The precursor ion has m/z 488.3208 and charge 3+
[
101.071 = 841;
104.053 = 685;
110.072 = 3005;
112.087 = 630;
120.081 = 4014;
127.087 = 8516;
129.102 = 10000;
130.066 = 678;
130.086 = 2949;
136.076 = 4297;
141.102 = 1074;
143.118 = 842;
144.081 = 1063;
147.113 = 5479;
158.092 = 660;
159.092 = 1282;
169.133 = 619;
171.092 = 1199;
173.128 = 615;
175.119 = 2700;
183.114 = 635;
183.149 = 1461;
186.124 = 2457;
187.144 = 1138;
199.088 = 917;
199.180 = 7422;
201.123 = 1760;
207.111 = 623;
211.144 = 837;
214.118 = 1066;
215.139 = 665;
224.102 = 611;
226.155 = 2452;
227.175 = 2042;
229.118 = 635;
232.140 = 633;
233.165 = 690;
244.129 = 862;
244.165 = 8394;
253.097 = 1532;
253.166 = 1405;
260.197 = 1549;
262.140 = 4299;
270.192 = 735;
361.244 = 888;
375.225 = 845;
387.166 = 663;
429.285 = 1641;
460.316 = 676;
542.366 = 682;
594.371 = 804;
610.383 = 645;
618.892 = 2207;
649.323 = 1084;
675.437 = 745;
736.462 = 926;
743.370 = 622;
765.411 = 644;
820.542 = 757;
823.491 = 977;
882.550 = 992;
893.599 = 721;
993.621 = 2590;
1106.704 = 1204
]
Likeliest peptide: LLLRPLNTLGKPK
P(correct): 99%
Modifications: none | Formula: C68H123N19O16 | Monoisotopic mass: 1461.9395 Da | Matched intensity: 40% | Cleavages seen: 7 of 12 | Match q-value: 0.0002 | Protein: Uncharacterized protein (NCU06446, Q7RYX1) | Taxon: Neurospora crassa
Marked peaks:
112.09: imm R-NH3
129.10: y1-H2O
130.09: y1-NH3
147.11: y1
199.18: a2
226.16: y2-H2O
227.18: b2
244.17: y2
429.29: y4
542.37: y5
610.38: y11-NH3^2
618.89: y11^2
675.44: y12^2
820.54: b7

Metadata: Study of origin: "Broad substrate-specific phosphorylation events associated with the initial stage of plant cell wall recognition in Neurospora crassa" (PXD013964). The sample material stems from Neurospora crassa. Conditions of this sample: strain: FGSC 2489; genotype: wild type; medium: Vogel's salts, pre-grown on 2% sucrose; treatment: glucomannodextrins; dose: 2 mM; time: 2 minute. Protein cleavage by trypsin. Analysis was carried out on Q Exactive.